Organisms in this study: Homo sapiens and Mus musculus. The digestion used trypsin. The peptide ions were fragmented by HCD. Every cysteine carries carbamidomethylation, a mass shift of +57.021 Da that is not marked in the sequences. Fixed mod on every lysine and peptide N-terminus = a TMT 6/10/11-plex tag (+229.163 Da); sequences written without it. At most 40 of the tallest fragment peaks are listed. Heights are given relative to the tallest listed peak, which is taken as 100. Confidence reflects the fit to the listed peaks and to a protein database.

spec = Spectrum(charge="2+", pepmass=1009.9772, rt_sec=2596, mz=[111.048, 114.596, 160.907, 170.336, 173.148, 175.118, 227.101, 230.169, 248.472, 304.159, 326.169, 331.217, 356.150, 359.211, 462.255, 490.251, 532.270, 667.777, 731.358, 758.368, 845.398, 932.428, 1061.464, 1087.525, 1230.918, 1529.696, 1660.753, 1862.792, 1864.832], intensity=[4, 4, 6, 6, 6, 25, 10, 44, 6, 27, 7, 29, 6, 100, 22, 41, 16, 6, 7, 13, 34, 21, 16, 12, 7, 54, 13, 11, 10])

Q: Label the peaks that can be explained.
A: y1 = 175.118; y2 = 304.159; y4 = 532.270; y6 = 758.368; y8 = 932.428; y9 = 1061.464; y14 = 1529.696; y15 = 1660.753; b1 = 359.211; b2 = 490.251; b5 = 731.358; b6 = 845.398; b8 = 1087.525; a1 = 331.217; a2 = 462.255; int PE = 227.101; int PEV = 326.169; whole tag = 230.169

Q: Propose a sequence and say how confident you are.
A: {"EMPGSNIESSPEVEER": "99%"}